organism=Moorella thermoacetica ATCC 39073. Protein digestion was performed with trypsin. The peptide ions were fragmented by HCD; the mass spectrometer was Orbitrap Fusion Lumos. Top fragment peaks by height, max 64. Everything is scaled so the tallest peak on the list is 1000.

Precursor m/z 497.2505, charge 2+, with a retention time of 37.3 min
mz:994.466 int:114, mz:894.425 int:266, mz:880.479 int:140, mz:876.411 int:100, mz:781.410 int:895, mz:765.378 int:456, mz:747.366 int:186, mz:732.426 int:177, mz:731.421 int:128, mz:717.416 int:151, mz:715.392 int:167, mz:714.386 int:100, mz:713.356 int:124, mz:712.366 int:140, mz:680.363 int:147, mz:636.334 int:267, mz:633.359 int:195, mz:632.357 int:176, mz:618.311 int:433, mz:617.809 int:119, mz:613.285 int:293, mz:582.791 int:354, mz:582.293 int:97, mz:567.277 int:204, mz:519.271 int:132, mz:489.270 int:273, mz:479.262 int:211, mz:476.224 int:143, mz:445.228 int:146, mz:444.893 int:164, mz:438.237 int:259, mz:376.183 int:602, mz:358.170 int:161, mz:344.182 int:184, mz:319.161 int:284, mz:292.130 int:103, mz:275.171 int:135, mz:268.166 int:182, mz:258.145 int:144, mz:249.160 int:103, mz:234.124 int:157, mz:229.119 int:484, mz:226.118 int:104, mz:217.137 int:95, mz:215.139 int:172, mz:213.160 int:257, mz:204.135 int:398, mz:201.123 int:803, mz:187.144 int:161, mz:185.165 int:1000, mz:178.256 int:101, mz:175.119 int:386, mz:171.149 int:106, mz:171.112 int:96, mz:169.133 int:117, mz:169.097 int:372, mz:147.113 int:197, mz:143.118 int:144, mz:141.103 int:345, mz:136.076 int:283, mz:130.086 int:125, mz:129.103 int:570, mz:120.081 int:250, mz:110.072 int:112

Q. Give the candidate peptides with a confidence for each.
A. VEEFLGN[Deamidated]GK
Assignment confidence: almost certain

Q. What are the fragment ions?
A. 120.081 -> Imm-F; 129.103 -> y1-H2O; 130.086 -> y1-NH3; 147.113 -> y1; 201.123 -> a2; 204.135 -> y2; 229.119 -> b2; 319.161 -> y3; 358.170 -> y4-H2O; 376.183 -> y4; 489.270 -> y5; 618.311 -> b5; 636.334 -> y6; 747.366 -> y7-H2O; 765.378 -> y7; 876.411 -> y8-H2O; 894.425 -> y8

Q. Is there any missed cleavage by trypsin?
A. Count: 0.

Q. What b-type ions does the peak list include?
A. b2 and b5.

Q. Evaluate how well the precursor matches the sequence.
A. A theoretical m/z of 497.2480 puts the error at +5.0 ppm.

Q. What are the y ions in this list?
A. y1, y2, y3, y4, y5, y6, y7 and y8.